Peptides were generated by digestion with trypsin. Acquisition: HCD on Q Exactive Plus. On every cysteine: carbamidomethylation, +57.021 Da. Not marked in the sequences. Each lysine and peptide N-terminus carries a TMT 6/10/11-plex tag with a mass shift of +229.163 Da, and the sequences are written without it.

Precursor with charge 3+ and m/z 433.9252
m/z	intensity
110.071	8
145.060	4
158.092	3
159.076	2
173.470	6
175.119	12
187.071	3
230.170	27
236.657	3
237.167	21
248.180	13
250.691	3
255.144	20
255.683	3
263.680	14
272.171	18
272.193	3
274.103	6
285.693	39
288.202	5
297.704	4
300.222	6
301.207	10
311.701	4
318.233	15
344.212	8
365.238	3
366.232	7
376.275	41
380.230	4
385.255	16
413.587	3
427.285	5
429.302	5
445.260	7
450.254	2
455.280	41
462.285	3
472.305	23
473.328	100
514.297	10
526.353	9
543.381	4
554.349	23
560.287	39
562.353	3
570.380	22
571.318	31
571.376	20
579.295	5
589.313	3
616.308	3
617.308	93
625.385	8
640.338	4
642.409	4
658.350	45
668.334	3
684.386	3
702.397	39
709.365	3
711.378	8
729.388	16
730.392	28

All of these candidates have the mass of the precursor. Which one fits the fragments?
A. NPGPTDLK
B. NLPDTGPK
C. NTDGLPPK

Answer: C

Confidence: secure, 99%
What each peak is:
230.170	intact tag
237.167	y2^2
274.103	int TDG
285.693	y3^2
344.212	b1
376.275	y1
445.260	b2
473.328	y2
560.287	b3
570.380	y3
589.313	a4
617.308	b4
702.397	a5
730.392	b5